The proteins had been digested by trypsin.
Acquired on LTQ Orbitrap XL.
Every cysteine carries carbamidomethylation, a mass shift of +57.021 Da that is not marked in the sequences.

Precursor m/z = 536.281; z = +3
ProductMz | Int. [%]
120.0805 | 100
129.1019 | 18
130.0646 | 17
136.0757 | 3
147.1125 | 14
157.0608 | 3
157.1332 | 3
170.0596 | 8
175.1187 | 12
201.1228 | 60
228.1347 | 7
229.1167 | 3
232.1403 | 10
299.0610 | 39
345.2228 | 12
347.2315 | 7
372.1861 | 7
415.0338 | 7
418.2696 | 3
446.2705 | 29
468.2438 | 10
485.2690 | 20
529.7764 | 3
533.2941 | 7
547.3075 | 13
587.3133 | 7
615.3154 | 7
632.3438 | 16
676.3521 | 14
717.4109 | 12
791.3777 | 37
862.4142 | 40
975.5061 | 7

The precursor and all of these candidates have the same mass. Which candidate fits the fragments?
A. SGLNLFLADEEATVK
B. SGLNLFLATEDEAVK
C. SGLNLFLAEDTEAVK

It's A: SGLNLFLADEEATVK. For the b and y ions, the match counts are 11 for A, 7 for B and 8 for C.

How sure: 99%
Peak labels: imm F 120.0805, y1-H2O 129.1019, y1 147.1125, y4-NH3²⁺ 201.1228, internal LN 228.1347, y3 347.2315, b4 372.1861, y4 418.2696, b5-NH3 468.2438, b5 485.2690, y5 547.3075, b6-NH3 615.3154, b6 632.3438, y6 676.3521, y7 791.3777, y8 862.4142, y9 975.5061